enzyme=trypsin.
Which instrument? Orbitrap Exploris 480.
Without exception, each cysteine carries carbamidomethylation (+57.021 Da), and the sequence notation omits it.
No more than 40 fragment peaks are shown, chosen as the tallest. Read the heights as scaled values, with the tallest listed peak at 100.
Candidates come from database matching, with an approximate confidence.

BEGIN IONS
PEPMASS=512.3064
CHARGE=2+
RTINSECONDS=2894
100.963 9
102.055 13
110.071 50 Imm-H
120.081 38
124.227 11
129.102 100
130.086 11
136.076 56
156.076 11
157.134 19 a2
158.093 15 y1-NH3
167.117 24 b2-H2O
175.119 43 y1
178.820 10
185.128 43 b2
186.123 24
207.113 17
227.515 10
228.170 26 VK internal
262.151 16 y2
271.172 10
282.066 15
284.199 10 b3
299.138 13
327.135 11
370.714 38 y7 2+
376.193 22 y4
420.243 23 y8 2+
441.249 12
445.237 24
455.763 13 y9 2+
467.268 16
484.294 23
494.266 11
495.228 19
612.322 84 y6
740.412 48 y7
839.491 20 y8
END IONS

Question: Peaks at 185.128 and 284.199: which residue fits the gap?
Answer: The spacing comes out at 99.071. That corresponds to valine (V), residue mass 99.068.

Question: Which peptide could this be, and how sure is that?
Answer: LAVKVHGGSR, secure, 99%

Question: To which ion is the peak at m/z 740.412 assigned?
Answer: m/z: 740.412 | Ion: y7 | Description: the last 7 residues (KVHGGSR), charge 1+